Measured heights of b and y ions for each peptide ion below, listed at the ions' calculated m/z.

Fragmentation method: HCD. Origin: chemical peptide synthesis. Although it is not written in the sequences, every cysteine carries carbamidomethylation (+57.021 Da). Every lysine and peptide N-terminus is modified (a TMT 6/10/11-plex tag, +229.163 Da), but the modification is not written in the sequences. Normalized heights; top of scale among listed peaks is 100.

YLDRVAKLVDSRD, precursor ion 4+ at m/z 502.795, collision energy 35
377.178  62 [y3]
389.226  10 [b4²⁺]
393.234  4 [b1]
435.608  2 [b7³⁺]
463.279  20 [y10³⁺]
473.303  2 [b8³⁺]
492.205  4 [y4]
506.318  16 [b2]
531.311  4 [y7²⁺]
539.316  2 [y12³⁺]
544.668  100 [b10³⁺]
566.830  12 [y8²⁺]
573.678  4 [b11³⁺]
591.273  2 [y5]
616.364  10 [y9²⁺]
621.345  16 [b3]
704.357  2 [y6]

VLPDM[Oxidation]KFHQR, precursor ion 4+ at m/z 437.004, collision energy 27
175.119  9 [y1]
220.622  17 [y3²⁺]
294.156  13 [y4²⁺]
303.178  26 [y2]
315.526  9 [y5³⁺]
329.239  35 [b1]
364.538  78 [y6³⁺]
435.231  26 [y8³⁺]
440.236  48 [y3]
442.323  100 [b2]
472.785  35 [y5²⁺]
472.926  4 [y9³⁺]
481.613  4 [b8³⁺]
546.303  13 [y6²⁺]
579.852  26 [b6²⁺]
587.305  22 [y4]
603.816  13 [y7²⁺]
652.343  13 [y8²⁺]
653.386  9 [b7²⁺]
654.402  52 [b4]

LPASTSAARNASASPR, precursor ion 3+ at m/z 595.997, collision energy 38
175.119  9 [y1]
272.172  4 [y2]
343.254  41 [b1]
359.204  2 [y3]
429.731  1 [y8²⁺]
430.241  3 [y4]
465.249  1 [y9²⁺]
500.768  1 [y10²⁺]
511.344  5 [b3]
517.273  7 [y5]
542.819  6 [b9²⁺]
544.284  2 [y11²⁺]
588.310  6 [y6]
594.808  1 [y12²⁺]
598.376  4 [b4]
599.841  3 [b10²⁺]
635.359  2 [b11²⁺]
638.324  4 [y13²⁺]
673.842  5 [y14²⁺]
678.875  6 [b12²⁺]
699.424  3 [b5]
702.353  11 [y7]
714.394  10 [b13²⁺]
722.369  100 [y15²⁺]
757.910  17 [b14²⁺]
786.456  4 [b6]
806.436  5 [b15²⁺]
857.493  3 [b7]
928.530  2 [b8]